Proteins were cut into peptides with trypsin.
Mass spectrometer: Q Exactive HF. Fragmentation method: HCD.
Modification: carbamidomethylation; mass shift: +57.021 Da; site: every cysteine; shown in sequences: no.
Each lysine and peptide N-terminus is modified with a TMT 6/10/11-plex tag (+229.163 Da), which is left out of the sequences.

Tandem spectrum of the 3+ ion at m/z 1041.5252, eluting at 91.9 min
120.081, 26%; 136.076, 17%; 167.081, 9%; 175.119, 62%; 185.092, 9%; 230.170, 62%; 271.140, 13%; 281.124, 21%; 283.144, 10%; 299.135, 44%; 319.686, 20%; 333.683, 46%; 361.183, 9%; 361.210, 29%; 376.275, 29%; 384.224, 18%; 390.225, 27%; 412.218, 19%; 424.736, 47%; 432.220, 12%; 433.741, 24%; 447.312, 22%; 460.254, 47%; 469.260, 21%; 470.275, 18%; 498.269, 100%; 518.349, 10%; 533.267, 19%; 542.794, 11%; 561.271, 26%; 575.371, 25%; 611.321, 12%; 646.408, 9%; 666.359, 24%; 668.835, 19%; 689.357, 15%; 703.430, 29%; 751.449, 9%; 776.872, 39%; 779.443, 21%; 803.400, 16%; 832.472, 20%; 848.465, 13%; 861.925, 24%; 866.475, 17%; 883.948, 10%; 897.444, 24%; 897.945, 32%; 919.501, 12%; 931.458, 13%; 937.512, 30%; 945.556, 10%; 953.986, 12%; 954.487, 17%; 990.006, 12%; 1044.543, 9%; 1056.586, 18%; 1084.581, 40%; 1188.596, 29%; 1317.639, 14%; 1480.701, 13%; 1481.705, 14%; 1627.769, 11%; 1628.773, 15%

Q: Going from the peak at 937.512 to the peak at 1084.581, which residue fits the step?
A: Observed 147.069, residue mass 147.068, matched to phenylalanine (F).

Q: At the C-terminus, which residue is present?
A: Arginine [R].

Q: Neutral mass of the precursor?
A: 3121.554 Da, calculated as (m/z − 1.00728) × 3.

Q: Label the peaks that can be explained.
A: 120.08 imm. F | 136.08 imm. Y | 167.08 internal-PS-H2O | 175.12 y1 | 185.09 internal-PS | 230.17 whole tag | 271.14 internal-NGV | 281.12 internal-PSN-H2O | 299.14 internal-PSN | 333.68 b4(2+) | 361.18 y3 | 361.21 b1 | 390.23 b5(2+) | 412.22 internal-PSNI | 424.74 b6-H2O(2+) | 432.22 y4 | 433.74 b6(2+) | 460.25 b7-H2O(2+) | 469.26 b7(2+) | 470.28 a2 | 498.27 b2 | 533.27 y5 | 542.79 b8(2+) | 666.36 b4 | 689.36 y7 | 751.45 a5 | 779.44 b5 | 803.40 y8 | 848.47 b6-H2O | 861.93 y16-H2O(2+) | 866.48 b6 | 919.50 b7-H2O | 931.46 y9 | 937.51 b7 | 1044.54 y10 | 1056.59 a8 | 1084.58 b8 | 1188.60 y12 | 1317.64 y13 | 1480.70 y14 | 1481.71 y14+i | 1627.77 y15 | 1628.77 y15+i

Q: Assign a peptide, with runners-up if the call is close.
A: MHPALSAFPSNIFYEGSLQNGVTAADR
Posterior probability: 0.99
Other contenders: -